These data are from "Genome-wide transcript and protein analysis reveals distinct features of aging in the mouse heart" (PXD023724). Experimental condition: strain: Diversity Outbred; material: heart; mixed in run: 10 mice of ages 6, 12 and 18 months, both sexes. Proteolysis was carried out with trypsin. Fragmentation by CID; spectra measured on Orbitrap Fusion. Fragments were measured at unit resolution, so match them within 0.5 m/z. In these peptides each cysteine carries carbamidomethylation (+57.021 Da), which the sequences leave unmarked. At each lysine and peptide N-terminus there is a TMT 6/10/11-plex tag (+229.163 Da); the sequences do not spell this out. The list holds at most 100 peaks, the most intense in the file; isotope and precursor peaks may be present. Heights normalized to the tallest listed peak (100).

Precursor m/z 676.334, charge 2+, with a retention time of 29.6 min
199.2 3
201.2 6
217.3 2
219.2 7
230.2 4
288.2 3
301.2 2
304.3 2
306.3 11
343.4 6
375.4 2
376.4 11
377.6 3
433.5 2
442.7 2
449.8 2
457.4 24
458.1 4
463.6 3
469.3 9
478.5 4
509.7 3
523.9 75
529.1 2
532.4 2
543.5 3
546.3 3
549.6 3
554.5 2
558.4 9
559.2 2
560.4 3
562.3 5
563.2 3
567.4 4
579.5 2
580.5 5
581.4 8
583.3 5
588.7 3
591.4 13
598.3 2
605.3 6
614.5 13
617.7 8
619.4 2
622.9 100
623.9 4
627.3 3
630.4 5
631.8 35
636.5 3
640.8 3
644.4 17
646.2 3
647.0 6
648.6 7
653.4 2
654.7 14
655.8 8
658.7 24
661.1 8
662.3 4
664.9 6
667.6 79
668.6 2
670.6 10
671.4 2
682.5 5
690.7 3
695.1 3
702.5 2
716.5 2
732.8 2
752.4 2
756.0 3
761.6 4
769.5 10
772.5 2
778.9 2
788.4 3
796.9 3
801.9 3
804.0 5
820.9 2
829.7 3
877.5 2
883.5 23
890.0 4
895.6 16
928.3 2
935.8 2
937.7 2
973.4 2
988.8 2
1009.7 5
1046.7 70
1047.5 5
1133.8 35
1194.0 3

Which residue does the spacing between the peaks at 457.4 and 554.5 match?
Measured gap 97.1 versus residue mass 97.1: a match to proline (P).

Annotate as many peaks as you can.
219.2 y2 +EA, 306.3 y3 +S, 469.3 y4 +Y, 583.3 y5 +N, 670.6 y6 +S, 895.6 y8 +PQ, 343.4 b1 +L, 457.4 b2 +N, 554.5 b3 +P, 682.5 b4 +Q, 769.5 b5 +S, 883.5 b6 +N, 1046.7 b7 +Y, 1133.8 b8 +S, 201.2 y2-H2O, 288.2 y3-H2O, 877.5 y8-H2O, 654.7 a4, 667.6 p-H2O²⁺, 671.4 y6 13C, 1047.5 b7 13C

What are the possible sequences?
LNPQSNYSEA
Confidence: very high

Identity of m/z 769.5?
Ion b5 is the peak at m/z 769.5: the first 5 residues (LNPQS), charge 1+.

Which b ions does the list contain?
b1, b2, b3, b4, b5, b6, b7 and b8.

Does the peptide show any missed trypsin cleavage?
It has none.